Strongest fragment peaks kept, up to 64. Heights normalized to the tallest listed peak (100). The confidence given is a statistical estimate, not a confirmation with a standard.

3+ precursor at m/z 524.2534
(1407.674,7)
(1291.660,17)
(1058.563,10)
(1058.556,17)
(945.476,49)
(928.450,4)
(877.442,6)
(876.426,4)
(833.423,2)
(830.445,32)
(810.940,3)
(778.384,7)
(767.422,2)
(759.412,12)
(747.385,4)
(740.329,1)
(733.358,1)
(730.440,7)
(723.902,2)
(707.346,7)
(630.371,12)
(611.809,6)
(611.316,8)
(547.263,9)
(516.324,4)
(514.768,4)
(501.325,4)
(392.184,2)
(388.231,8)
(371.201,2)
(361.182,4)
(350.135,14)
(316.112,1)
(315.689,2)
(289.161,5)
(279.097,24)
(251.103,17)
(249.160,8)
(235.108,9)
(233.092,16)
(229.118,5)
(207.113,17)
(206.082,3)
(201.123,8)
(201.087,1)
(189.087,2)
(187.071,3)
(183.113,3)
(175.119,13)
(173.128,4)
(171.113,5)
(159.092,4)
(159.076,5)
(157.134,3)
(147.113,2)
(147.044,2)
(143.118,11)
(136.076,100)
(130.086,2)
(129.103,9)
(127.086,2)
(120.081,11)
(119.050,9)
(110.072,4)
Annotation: [(175.119, "y1"), (289.161, "y2"), (388.231, "y3"), (516.324, "y4"), (630.371, "y5"), (315.689, "y5++"), (759.412, "y6"), (830.445, "y7"), (945.476, "y8"), (1058.556, "y9"), (611.316, "y10++"), (1407.674, "y12"), (279.097, "b2"), (350.135, "b3"), (371.201, "y3-NH3"), (928.450, "y8-NH3"), (251.103, "a2"), (159.076, "internal DA-CO"), (187.071, "internal DA"), (201.087, "internal AE"), (201.123, "internal LD-CO"), (207.113, "internal AY-CO"), (229.118, "internal LD"), (235.108, "internal AY"), (316.112, "internal DAE"), (392.184, "internal YLD"), (136.076, "imm(Y)")]
What it could be:
* YDAYLDAENKVNR [firm, 99%]
Modified residues: none | Formula: C68H103N19O24 | Calculated monoisotopic mass: 1569.7423 Da | Precursor mass error: -2.5 ppm | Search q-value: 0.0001 | Order not shown by the fragments: none

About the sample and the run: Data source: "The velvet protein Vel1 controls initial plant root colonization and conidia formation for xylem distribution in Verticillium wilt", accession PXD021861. Species: Verticillium dahliae JR2. Sample details: strain: JR2; material: mycelium; medium: potato dextrose medium; time: 72 h growth; extract: GFP-Trap affinity pull-down. Proteolysis was carried out with trypsin. For these measurements the instrument was Q Exactive HF. Fragment peaks have been charge-reduced to 1+ wherever their charge could be determined.